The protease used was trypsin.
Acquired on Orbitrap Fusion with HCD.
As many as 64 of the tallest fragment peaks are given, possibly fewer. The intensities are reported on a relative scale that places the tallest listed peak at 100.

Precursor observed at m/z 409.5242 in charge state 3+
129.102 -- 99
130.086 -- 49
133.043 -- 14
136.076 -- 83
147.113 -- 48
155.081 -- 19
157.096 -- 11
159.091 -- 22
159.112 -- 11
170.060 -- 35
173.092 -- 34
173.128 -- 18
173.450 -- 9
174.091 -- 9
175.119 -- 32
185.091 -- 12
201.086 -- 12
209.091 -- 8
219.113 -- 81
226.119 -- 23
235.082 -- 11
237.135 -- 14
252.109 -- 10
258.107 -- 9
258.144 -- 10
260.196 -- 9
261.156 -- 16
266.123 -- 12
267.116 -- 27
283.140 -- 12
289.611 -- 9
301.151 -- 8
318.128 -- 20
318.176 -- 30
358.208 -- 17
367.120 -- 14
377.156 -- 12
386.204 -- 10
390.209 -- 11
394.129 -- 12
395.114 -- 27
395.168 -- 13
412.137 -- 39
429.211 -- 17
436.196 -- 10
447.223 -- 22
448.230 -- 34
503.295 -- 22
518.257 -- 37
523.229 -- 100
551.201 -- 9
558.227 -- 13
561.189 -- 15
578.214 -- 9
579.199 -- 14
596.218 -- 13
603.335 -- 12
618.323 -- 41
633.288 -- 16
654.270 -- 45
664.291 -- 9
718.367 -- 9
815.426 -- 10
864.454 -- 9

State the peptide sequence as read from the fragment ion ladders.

The precursor m/z of 409.5242 at charge 3+ translates to a neutral mass of 1225.551 Da.

y series, read from the C-terminus, starting from water plus a proton (19.018):
y1 147.113: +128.095 = K
y2 261.156: +114.043 = N
y3 318.176: +57.020 = G
y4 447.223: +129.047 = E
y5 518.257: +71.034 = A
y7 718.367: +200.110 = possibly L/I + S, or T + V
y8 815.426: +97.059 = P
Between the last y ion and the whole peptide (MH+): 411.13 = a gap of unknown composition

Start at 1.007 (a proton) and follow the b series from the N-terminus:
b? 412.137: +411.130 = a gap of unknown composition
b? 596.218: +184.081 = possibly P + S

From b 596.218, y 718.367 and the neutral mass: 87.02 = S
From b 596.218, y 518.257 and the neutral mass: 113.09 = L/I

From these steps alone: [gap 411.130]PSLAEGNK. L stands for leucine or isoleucine, which have the same mass.

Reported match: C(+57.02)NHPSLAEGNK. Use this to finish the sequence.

411.130 = C(+57.02)NH (calculated 411.132)
Whole peptide: calculated 1225.551 Da, measured 1225.551.

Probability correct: 99%
Fragment ions: y1-18 = 129.102, y1-17 = 130.086, y1 = 147.113, b3 = 412.137, y5 = 518.257, y3 = 318.176, b3-17 = 395.114, y4 = 447.223, y4-18 = 429.211, y2 = 261.156, a1 = 133.043, b5-17 = 579.199, b5 = 596.218, b3-18 = 394.129, y8 = 815.426, internal NHPS = 436.196, b5-18^2+ = 289.611, internal AEG = 258.107, y7 = 718.367, b5-18 = 578.214, y3-17 = 301.151